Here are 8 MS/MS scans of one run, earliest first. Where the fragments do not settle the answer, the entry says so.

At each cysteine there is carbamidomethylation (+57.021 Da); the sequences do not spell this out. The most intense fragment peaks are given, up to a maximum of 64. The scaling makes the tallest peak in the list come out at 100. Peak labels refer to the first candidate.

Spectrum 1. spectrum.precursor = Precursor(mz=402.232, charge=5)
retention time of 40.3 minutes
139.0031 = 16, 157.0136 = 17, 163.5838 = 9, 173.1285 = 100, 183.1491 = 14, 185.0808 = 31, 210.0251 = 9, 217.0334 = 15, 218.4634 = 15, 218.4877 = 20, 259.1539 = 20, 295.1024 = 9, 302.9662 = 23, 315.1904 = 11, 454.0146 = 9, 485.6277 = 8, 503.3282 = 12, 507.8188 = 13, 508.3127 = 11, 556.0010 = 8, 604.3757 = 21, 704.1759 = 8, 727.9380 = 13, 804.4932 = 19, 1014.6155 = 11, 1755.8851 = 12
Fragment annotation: a2 173.1285, y13^3 485.6277, y4 503.3282, y9^2 507.8188, y5 604.3757, y13^2 727.9380, y7 804.4932
First choice: SINTHPSQKPLSITVRTK
ID confidence: 90%
Elemental formula: C87H151N27O27
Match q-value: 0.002
Taxon: Homo sapiens
Observed mass: 2006.124 Da
Residues whose order the peaks leave open: S1-H5, P6-K9, P10-L11, S12-I13, V15-K18

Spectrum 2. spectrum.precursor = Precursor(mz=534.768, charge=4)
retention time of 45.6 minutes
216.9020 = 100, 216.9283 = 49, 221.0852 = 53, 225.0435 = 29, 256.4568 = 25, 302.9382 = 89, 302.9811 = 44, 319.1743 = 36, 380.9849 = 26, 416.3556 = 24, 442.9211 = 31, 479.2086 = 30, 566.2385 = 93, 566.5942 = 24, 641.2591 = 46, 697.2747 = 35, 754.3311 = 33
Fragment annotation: y3 319.1743, y4 479.2086, y5 566.2385, y6 697.2747
First choice: HAYGRKPIWLSQMSCSGR at M+2
ID confidence: 60%
Observed mass: 2135.043 Da (M+2 peak)

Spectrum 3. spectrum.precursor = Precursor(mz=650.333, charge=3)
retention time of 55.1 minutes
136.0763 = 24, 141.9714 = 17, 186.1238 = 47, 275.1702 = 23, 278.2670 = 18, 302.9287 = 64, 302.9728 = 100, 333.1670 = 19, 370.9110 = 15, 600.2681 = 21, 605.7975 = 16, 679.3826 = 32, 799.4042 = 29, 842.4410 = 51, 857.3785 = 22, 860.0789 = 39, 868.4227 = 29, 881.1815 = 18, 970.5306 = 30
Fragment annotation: immonium Y 136.0763, a2 186.1238, y3 275.1702, b3-18 333.1670, y6 679.3826, y7 842.4410, y8 970.5306
First choice: NVHSGSTFFKYYLQGAK at M+2
ID confidence: 90%
Elemental formula: C91H131N23O25
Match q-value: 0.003
Taxon: Homo sapiens
Observed mass: 1947.977 Da (M+2 peak)
Residues whose order the peaks leave open: N1-F9, Y12-Q14, G15-K17

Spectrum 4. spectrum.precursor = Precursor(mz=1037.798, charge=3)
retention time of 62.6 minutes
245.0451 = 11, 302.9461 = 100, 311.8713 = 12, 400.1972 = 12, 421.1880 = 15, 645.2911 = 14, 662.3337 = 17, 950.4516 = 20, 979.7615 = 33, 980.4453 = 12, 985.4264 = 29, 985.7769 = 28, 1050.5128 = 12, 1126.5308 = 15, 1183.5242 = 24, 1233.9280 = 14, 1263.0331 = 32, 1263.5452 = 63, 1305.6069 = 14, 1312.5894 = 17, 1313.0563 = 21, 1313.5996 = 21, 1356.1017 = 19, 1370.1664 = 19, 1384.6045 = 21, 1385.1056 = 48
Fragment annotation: b4 400.1972, y4 421.1880, y6-17 645.2911, y6 662.3337, y8 950.4516, y21^2 1263.0331, y21^2 iso1 1263.5452, y22^2 1312.5894, y23^2 1356.1017, y24^2 1384.6045, y24^2 iso1 1385.1056
First choice: GVWGSVCDDNWGEKEDQVVCKQLGCGK at M+1
ID confidence: 85%
Elemental formula: C130H200N38O45S3
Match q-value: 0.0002
Taxon: Homo sapiens
Observed mass: 3110.372 Da (M+1 peak)
Residues whose order the peaks leave open: G1-W3, C7-V19, C20-K21, Q22-L23, G24-K27

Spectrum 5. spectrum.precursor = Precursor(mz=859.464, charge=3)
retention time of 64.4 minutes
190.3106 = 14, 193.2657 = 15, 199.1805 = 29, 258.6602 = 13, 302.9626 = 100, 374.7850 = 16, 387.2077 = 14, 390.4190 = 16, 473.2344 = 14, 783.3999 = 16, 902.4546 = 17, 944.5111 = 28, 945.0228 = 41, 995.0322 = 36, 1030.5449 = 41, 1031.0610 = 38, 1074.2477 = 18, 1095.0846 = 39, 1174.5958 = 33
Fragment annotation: a2 199.1805, b3 387.2077, y20^3 783.3999, y16^2 944.5111, y17^2 995.0322, y18^2 1030.5449, y20^2 1174.5958
First choice: LICQATGFSPRQIQVSWLREGK at M+2
ID confidence: 60%
Observed mass: 2575.370 Da (M+2 peak)

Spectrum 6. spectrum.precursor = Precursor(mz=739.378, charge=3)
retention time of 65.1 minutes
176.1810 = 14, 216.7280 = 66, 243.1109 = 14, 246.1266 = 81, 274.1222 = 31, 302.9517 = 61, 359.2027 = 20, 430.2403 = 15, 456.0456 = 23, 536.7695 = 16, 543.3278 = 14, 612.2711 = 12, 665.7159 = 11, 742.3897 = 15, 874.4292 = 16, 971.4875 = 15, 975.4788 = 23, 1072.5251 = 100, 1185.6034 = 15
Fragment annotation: -
First choice: no confident match
Observed mass: 2215.112 Da

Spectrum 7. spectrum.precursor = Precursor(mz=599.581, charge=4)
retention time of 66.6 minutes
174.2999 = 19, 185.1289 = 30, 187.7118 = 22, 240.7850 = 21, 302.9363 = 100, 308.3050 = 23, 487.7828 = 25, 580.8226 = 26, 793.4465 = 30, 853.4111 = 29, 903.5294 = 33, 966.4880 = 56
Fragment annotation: b2 185.1289, y10^2 487.7828, y11^2 580.8226, b8 793.4465, y9 903.5294
First choice: LAVTTHGLPCLAWASAQAKALSK at M+1
ID confidence: 60%
Observed mass: 2394.295 Da (M+1 peak)

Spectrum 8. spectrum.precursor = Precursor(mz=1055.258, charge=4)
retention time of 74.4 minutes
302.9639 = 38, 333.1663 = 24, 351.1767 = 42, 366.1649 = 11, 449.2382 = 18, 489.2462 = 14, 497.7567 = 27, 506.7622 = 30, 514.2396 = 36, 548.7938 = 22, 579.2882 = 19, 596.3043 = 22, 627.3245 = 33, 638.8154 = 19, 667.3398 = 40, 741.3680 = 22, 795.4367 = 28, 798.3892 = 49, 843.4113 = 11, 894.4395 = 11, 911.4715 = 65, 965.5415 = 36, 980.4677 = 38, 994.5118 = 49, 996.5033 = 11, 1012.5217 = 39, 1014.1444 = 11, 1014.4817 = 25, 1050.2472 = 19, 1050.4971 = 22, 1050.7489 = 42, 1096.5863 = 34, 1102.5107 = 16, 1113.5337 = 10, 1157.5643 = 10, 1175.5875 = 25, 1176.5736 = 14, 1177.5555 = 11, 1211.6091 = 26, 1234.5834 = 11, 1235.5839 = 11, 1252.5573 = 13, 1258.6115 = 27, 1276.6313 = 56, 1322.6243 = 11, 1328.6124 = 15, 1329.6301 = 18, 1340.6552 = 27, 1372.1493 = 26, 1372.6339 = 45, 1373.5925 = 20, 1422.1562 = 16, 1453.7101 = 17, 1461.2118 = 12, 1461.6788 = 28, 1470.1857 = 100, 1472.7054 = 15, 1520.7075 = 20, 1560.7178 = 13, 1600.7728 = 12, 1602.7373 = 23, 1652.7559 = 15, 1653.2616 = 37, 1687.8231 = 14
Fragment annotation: b3-18 333.1663, b3 351.1767, internal TYT 366.1649, y4 449.2382, b9-18^2 497.7567, b9^2 506.7622, b4 514.2396, y10^2 548.7938, y5-17 579.2882, y5 596.3043, b5 627.3245, b11^2 638.8154, y6 667.3398, b6 741.3680, y7 795.4367, b7 798.3892, b22^3 843.4113, b8-17 894.4395, b8 911.4715, y9 965.5415, y26^3 980.4677, b9-18 994.5118, b9 1012.5217, y27^3 1014.1444, y27^3 iso1 1014.4817, p-17^4 1050.2472, p-17^4 iso1 1050.4971, p-17^4 iso2 1050.7489, y10 1096.5863, b10-18 1157.5643, b10 1175.5875, y20^2 1177.5555, y11 1211.6091, y21^2 1234.5834, b11-18 1258.6115, b11 1276.6313, y12-18 1322.6243, y23^2 1328.6124, y12 1340.6552, y24^2 1372.1493, b24-18^2 1372.6339, y13 1453.7101, y26-18^2 1461.2118, y26-17^2 1461.6788, y26^2 1470.1857, y27^2 1520.7075, y29^2 1652.7559, y29^2 iso1 1653.2616, y15 1687.8231
First choice: HNVYINGITYTPVSSTNEKDMYSFLEDMGLKAFTNSK at M+3
ID confidence: 80%
Lower-ranked matches: HNVYINGITYTPVSSTN[Deamidated]EKDMYSFLEDMGLKAFTNSK at M+2 20%
Either deamidation, or the instrument picked a heavier isotope.
Taxon: Homo sapiens
Observed mass: 4217.003 Da (M+3 peak)

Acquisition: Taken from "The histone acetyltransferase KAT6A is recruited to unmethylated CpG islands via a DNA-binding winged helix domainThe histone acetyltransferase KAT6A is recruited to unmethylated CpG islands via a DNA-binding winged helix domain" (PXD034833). This one is from Homo sapiens. The sample: strain: HEK293; material: cells; extract: FLAG immunoprecipitation. The digesting enzyme was trypsin. The measurements used Q Exactive HF as the mass spectrometer and HCD for fragmentation.